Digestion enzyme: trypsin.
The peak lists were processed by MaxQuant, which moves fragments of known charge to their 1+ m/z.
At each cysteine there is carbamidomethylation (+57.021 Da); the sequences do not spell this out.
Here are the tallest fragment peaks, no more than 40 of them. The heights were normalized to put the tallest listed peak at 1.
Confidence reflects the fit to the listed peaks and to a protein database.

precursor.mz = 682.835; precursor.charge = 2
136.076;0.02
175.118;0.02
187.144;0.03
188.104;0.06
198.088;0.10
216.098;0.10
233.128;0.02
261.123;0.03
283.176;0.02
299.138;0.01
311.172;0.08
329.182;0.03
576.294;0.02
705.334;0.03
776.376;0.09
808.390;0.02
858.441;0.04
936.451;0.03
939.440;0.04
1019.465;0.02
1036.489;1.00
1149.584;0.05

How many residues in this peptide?
11 residues long.

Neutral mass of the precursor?
Taking the proton mass 1.00728 off the m/z and then multiplying by 2 gives 1363.655 Da.

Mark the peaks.
136.076 is Y immonium; 175.118 is y1; 188.104 is a2; 198.088 is b2-18; 216.098 is b2; 233.128 is PY-28 internal; 261.123 is PY internal; 311.172 is b3-18; 329.182 is b3; 576.294 is y4; 705.334 is y5; 776.376 is y6; 939.440 is y7; 1019.465 is y8-17; 1036.489 is y8; 1149.584 is y9

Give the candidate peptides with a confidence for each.
NTIPYAEQLCR
ID confidence: 99%